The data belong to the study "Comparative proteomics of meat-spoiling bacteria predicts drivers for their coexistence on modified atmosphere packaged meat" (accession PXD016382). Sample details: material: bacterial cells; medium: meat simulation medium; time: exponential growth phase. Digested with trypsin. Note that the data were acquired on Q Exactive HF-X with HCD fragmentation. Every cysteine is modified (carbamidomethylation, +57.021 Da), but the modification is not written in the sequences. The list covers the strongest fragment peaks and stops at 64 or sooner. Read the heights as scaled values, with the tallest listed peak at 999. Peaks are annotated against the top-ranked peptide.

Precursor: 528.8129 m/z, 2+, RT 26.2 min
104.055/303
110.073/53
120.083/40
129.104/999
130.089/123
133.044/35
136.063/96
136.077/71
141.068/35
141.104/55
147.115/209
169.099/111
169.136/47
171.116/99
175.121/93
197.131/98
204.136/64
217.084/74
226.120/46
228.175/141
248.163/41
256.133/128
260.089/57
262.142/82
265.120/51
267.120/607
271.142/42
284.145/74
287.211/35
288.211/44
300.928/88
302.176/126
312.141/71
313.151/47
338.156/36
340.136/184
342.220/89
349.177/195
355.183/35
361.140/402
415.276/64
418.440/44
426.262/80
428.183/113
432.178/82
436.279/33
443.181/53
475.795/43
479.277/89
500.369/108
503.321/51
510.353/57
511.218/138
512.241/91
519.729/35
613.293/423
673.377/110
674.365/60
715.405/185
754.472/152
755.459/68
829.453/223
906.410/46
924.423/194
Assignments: 147.12 (y1+ +K); 204.14 (y2+ +G); 503.32 (y5+ +VTV); 715.41 (y7+ +PD); 829.45 (y8+ +N); 479.28 (y9++ +K); 228.18 (b2+ +VK); 342.22 (b3+ +N); 129.10 (y1-H2O+); 130.09 (y1-NH3+)
Peptide: VKNPDVTVGK, 0.99
Modifications: none
Matched intensity: 28%
Bond coverage: 6 of 9
Source protein: Elongation factor Ts (tsf, A0A1D2K631)
Location: 247-256
Protein's organism: Brochothrix thermosphacta
Observed mass: 1055.611 Da